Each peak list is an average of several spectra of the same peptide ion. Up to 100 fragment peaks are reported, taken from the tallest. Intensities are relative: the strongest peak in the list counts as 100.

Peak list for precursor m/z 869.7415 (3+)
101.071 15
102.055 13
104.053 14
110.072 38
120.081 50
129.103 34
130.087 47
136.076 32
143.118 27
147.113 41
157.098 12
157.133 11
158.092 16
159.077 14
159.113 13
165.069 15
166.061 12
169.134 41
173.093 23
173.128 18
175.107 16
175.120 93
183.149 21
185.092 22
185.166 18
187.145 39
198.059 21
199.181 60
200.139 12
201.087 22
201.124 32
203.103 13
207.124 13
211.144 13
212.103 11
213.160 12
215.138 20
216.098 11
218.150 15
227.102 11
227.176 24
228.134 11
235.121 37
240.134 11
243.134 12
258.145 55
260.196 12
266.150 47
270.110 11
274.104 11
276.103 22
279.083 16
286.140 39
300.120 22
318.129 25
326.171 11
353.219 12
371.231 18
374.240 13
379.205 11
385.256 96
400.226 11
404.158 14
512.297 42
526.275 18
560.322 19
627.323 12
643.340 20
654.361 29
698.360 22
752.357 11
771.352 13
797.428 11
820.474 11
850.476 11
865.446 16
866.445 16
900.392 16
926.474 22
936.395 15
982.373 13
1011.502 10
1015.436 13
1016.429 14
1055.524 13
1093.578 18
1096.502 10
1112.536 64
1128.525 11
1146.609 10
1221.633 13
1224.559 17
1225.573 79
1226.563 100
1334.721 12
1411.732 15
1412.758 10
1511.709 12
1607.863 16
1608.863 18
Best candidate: MM[Oxidation]TTDM[Oxidation]ASVPVSVIGEEVADLSHR (60%); else M[Oxidation]MTTDM[Oxidation]ASVPVSVIGEEVADLSHR (35%)
Positional isomers that this scan does not fully resolve.
From protein: Toxin CcdB (ccdB, P62554) | Protein positions: 63-86
Identified fragments, assuming the first:
102.055  immonium E
104.053  immonium M
110.072  immonium H
158.092  y1-NH3+
175.120  y1+
240.134  internal-ASV-H2O
258.145  internal-ASV
279.083  b2+
286.140  internal-VAD
300.120  internal-TTD-H2O
318.129  internal-TTD
512.297  y4+
627.323  y5+
698.360  y6+
797.428  y7+
926.474  y8+
936.395  b9-CH4SO+
982.373  b9-H2O+
1055.524  y9+
1112.536  y10+
1411.732  y13+
1412.758  y13+ isotope
1607.863  y15+
1608.863  y15+ isotope

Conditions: Organism of origin: Escherichia coli. Fragmentation: HCD.